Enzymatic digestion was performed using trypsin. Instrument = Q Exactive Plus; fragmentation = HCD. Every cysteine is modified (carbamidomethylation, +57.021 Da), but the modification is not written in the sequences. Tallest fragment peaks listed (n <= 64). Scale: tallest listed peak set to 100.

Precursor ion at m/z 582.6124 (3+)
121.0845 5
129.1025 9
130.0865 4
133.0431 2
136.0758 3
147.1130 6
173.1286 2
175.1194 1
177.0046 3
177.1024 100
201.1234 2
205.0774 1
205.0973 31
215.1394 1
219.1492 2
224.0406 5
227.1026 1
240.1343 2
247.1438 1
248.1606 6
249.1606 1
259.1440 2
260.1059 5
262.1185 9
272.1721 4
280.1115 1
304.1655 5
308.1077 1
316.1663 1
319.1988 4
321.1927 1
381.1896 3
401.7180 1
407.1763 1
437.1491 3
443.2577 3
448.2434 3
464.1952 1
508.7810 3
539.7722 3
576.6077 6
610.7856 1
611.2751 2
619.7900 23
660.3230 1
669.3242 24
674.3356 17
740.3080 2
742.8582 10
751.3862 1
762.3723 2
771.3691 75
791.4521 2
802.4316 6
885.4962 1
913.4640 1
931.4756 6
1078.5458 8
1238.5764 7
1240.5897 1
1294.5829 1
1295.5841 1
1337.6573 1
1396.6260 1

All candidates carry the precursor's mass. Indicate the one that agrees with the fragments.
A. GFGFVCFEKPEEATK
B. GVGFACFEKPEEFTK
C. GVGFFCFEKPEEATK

Option A. Ion matches (b and y): 17 for A, 2 for B and 12 for C.

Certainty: firm, 99%
Matched peaks:
| m/z | ion |
|---|---|
| 129.1025 | y1-H2O |
| 130.0865 | y1-NH3 |
| 133.0431 | imm C(cam) |
| 147.1130 | y1 |
| 177.1024 | a2 |
| 205.0973 | b2 |
| 219.1492 | internal FV-CO |
| 227.1026 | internal PE |
| 247.1438 | internal FV |
| 248.1606 | y2 |
| 260.1059 | internal VC |
| 262.1185 | b3 |
| 280.1115 | internal CF-CO |
| 304.1655 | internal GFV |
| 308.1077 | internal CF |
| 319.1988 | y3 |
| 401.7180 | y7 2+ |
| 407.1763 | internal FVC |
| 437.1491 | internal CFE |
| 448.2434 | y4 |
| 464.1952 | internal GFVC |
| 539.7722 | y9 2+ |
| 576.6077 | parent-H2O 3+ |
| 610.7856 | y10-H2O 2+ |
| 611.2751 | y10-NH3 2+ |
| 619.7900 | y10 2+ |
| 660.3230 | y11-H2O 2+ |
| 669.3242 | y11 2+ |
| 674.3356 | y6 |
| 742.8582 | y12 2+ |
| 771.3691 | y13 2+ |
| 802.4316 | y7 |
| 913.4640 | y8-H2O |
| 931.4756 | y8 |
| 1078.5458 | y9 |
| 1238.5764 | y10 |